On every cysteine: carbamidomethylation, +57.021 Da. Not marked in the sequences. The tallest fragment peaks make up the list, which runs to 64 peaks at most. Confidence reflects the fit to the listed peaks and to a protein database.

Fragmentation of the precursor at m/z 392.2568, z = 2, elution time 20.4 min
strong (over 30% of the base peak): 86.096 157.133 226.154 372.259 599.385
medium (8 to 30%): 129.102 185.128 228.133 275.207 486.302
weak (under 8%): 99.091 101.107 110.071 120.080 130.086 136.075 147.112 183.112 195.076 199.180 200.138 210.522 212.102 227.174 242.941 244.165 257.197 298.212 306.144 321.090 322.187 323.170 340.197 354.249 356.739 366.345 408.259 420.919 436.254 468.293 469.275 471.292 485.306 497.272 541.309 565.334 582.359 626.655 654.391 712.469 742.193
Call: AILNPKK
Reliability: 99%
PTMs: none; Molecular formula: C36H66N10O9; Calculated monoisotopic mass: 782.5014 Da; Mass error: -3.0 ppm; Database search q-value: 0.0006; Species: Flavobacterium johnsoniae; Measured neutral mass: 782.499 Da
Interpreted peaks: imm. L/I at 86.096, imm. K at 101.107, y1-18 at 129.102, y1-17 at 130.086, y1 at 147.112, a2 at 157.133, b2 at 185.128, int. IL-28 at 199.180, int. LN-28 at 200.138, int. NP at 212.102, int. PK at 226.154, int. IL at 227.174, int. LN at 228.133, y2-18 at 257.197, y2 at 275.207, b3 at 298.212, int. NPK at 340.197, y3-18 at 354.249, y6^2+ at 356.739, y3 at 372.259, y4-18 at 468.293, y4-17 at 469.275, y4 at 486.302, y5-17 at 582.359, y5 at 599.385, y6 at 712.469

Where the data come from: Taxon: Flavobacterium johnsoniae UW101. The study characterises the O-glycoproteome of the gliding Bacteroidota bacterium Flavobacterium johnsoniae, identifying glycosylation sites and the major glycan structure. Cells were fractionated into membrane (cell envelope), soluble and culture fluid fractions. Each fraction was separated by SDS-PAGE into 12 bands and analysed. Conditions of this sample: strain: UW101; extract: SDS-PAGE gel bands, trypsin digest. Proteins were subjected to digestion with trypsin. Measurements were performed with Orbitrap Fusion Lumos as the instrument.